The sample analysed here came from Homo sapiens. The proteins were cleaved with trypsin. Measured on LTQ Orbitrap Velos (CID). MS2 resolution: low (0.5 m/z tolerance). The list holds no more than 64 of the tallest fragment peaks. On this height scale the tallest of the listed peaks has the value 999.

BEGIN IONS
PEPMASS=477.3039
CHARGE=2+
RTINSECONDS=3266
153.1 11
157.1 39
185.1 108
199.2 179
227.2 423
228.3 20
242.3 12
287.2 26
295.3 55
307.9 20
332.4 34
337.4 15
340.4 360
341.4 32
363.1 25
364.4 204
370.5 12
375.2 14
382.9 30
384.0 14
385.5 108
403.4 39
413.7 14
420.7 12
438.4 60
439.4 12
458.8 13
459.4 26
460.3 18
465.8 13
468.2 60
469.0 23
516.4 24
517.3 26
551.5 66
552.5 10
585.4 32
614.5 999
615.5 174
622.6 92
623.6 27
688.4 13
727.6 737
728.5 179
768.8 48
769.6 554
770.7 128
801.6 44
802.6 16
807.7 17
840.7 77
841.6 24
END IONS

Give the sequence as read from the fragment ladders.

The precursor's neutral mass is 952.593 Da, given m/z 477.3039 and charge 2+.

y series, read from the C-terminus, starting from water plus a proton (19.018):
y? 337.4: +318.4 = a gap, left open
y? 438.4: +101.0 = T
y? 551.5: +113.1 = L/I
y? 622.6: +71.1 = A
y? 769.6: +147.0 = F
y? 840.7: +71.1 = A
How far from the last y ion to MH+? 112.9 = L/I

Here is the b series, read from the N-terminus and starting from a proton (1.007):
b2 185.1: +184.1 = maybe A + L/I, or P + S; order not shown
b3 332.4: +147.3 = F
b4 403.4: +71.0 = A
b5 516.4: +113.0 = L/I
b? 801.6: +285.2 = maybe E + R, or V + W; order not shown
What remains between the final b ion and the whole peptide (MH+, less water)? 134.0 = a gap, left open

Joining the ladders at b 801.6 and y 337.4: 184.4 = maybe A + L/I, or P + S; order not shown

Reading, N- to C-terminus: LAFALT<gap 184.4><gap 134.0> (unresolved stretches are given as masses). L = Leu or Ile.

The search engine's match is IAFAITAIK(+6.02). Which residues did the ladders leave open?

- AI: calculated 184.121, observed 184.4
- K(+6.02): calculated 134.115, observed 134.0
Calculated mass 952.605 Da; observed 952.593 Da.

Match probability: 0.90
Peak assignments: y7 (769.6); y7 M+1 (770.7); b2 (185.1); y7 2+ or b4-H2O (385.5); y6 (622.6); y8 (840.7); y5 (551.5); y4 (438.4); b8 (801.6); b4 (403.4); b3 (332.4); y6 M+1 (623.6); b5 (516.4); y8 M+1 (841.6); b8 M+1 (802.6); y3 (337.4); y4 M+1 (439.4); y5 M+1 (552.5)